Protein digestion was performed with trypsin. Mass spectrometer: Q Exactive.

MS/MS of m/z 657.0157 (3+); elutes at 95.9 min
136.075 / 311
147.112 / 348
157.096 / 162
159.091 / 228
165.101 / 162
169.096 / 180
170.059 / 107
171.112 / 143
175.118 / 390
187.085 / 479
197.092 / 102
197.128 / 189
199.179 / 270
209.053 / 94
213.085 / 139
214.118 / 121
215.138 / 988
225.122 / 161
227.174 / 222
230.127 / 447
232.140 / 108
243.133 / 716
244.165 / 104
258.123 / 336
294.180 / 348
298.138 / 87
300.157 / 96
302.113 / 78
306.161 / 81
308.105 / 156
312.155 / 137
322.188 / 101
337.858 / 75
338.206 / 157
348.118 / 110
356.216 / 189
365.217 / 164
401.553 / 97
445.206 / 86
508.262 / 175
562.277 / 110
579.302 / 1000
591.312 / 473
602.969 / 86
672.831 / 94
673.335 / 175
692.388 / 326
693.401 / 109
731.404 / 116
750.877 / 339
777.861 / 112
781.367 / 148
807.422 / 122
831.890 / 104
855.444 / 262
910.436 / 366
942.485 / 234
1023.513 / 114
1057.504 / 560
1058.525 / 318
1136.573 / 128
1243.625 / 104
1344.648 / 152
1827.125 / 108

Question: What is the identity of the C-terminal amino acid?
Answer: Lysine (K).

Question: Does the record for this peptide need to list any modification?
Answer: No, nothing to report.

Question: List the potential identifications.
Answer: ELLIGVTSFFRDPEAFK
Confidence: almost certain, 99%
Could also be: none found

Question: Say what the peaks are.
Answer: 215.138 = a2+ | 243.133 = b2+ | 591.312 = y5+ | 147.112 = y1+ | 294.180 = y2+ | 750.877 = y13++ | 855.444 = y15-NH3++ | 356.216 = b3+ | 365.217 = y3+ | 225.122 = b2-H2O+ | 338.206 = b3-H2O+ | 1344.648 = y11+ | 807.422 = y14++ | 1243.625 = y10+ | 672.831 = y11++ | 298.138 = internal PEA | 445.206 = internal PEAF